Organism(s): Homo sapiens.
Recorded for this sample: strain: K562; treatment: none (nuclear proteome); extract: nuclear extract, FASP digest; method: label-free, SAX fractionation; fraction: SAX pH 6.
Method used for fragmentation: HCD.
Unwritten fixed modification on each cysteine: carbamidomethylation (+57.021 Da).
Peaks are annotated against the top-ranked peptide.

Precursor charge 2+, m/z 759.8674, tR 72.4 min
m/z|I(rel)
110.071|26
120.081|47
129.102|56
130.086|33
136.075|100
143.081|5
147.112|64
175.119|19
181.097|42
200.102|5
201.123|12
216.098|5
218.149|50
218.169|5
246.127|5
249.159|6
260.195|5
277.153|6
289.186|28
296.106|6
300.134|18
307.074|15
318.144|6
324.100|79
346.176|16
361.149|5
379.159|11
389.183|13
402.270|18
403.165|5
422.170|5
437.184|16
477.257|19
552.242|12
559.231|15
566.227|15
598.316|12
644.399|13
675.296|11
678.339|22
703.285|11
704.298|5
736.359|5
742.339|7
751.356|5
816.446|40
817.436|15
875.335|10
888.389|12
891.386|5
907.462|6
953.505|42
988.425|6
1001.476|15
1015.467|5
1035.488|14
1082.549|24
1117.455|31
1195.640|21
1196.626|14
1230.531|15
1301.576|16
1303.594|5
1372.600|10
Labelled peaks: 147.112 = y1 +K, 218.149 = y2 +A, 289.186 = y3 +A, 402.270 = y4 +L, 644.399 = y6 +LE, 816.446 = y8 +GD, 953.505 = y9 +H, 477.257 = y9++, 1082.549 = y10 +E, 1195.640 = y11 +I, 598.316 = y11++, 678.339 = y12++ +C, 324.100 = b2 +YC, 437.184 = b3 +I, 566.227 = b4 +E, 703.285 = b5 +H, 875.335 = b7 +GD, 988.425 = b8 +L, 1117.455 = b9 +E, 559.231 = b9++, 1230.531 = b10 +L, 1301.576 = b11 +A, 1372.600 = b12 +A, 129.102 = y1-H2O, 130.086 = y1-NH3, 201.123 = y2-NH3, 296.106 = a2, 751.356 = p-NH3++, 143.081 = int AA, 403.165 = int CIE, 110.071 = H immonium, 136.075 = Y immonium
Peptide call: YCIEHGDLELAAK
Estimated probability: 99%
Modifications: only the fixed ones
Elemental formula: C66H103N17O22S
Monoisotopic mass: 1517.7184 Da
Precursor mass error: +1.2 ppm
Explained intensity: 69%
Protein match: MICOS complex subunit MIC60 (IMMT, Q16891)
Organism: Homo sapiens
Precursor neutral mass: 1517.720 Da